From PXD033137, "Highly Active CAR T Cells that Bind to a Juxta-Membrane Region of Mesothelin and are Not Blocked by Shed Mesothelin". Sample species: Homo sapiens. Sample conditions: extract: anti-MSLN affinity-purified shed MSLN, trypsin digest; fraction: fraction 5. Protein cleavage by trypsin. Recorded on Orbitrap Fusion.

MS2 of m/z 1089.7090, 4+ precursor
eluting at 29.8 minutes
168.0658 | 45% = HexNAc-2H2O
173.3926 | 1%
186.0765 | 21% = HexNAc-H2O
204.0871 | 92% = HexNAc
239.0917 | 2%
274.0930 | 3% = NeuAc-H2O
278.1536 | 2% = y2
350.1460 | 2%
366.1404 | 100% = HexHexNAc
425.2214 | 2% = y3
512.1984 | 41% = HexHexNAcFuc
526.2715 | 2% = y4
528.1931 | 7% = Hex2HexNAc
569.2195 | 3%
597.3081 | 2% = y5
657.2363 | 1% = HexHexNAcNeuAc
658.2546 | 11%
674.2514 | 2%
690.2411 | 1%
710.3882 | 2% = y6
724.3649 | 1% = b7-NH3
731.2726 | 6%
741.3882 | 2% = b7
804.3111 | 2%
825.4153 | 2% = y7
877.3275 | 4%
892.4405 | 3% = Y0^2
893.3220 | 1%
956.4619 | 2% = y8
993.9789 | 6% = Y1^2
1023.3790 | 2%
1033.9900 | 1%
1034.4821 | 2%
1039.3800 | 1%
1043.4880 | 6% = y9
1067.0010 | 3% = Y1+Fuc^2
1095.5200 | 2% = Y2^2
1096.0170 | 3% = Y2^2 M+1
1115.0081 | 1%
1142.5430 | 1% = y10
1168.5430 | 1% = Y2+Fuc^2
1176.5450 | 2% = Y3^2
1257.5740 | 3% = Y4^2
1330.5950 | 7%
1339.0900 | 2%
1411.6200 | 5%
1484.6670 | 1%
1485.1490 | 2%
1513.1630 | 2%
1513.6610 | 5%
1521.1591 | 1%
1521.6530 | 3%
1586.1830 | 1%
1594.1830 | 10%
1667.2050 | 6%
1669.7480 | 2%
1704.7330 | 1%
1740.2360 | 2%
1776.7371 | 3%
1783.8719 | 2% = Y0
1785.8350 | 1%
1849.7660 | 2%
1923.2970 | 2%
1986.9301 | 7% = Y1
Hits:
1) ALSQQNVSMDLATFMK carrying about 2571 Da of N-glycan of unsettled composition, taking the precursor as the M+1 isotope peak - 90%
Measured neutral mass: 4354.807 Da